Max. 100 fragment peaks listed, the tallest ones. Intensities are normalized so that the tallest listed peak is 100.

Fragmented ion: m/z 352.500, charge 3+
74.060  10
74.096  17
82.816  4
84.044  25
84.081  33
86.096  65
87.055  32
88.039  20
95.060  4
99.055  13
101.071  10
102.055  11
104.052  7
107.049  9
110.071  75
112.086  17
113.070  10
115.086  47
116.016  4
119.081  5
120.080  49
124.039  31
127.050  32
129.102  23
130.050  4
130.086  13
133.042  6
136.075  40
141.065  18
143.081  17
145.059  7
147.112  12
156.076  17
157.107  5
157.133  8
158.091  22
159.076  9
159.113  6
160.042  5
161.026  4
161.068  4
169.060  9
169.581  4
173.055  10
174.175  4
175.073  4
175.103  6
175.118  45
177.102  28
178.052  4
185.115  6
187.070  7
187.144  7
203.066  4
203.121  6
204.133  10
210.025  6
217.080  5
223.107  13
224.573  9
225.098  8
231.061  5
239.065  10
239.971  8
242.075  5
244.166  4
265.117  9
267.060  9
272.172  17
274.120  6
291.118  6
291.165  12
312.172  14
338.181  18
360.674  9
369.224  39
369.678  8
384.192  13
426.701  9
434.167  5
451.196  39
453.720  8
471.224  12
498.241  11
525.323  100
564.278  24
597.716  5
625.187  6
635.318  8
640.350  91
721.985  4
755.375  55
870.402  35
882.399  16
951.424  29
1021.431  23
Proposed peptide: NADDDRPPR
Probability: 0.99
Modified residues: none | Calculated monoisotopic mass: 1054.4792 Da | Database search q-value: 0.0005 | Source protein: Eukaryotic translation initiation factor 3 subunit A (Eif3a, P23116) | Position in protein: 991-999 | Measured neutral mass: 1054.478 Da
Labelled peaks: a(1) 87.055; imm(D) 88.039; imm(R-NH3) 112.086; y(1)-H2O 157.107; a(2) 158.091; b(2)-NH3 169.060; y(1) 175.118; y(3)++ 185.115; y(2) 272.172; y(3) 369.224; y(6)-NH3++ 369.678; y(7)-H2O++ 426.701; y(8)++ 471.224; y(4) 525.323; y(5) 640.350; y(6) 755.375; y(7) 870.402

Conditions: The sample is from Mus musculus. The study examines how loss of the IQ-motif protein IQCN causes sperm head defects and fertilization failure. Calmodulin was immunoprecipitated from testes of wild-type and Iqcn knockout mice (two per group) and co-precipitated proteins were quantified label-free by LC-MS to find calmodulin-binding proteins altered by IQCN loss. Conditions of this sample: strain: C57BL/6J; material: testis; time: 8 weeks of age; extract: calmodulin immunoprecipitation eluate. The protease used was trypsin. Source instrument: Q Exactive HF. Fragment peaks have been charge-reduced to 1+ wherever their charge could be determined.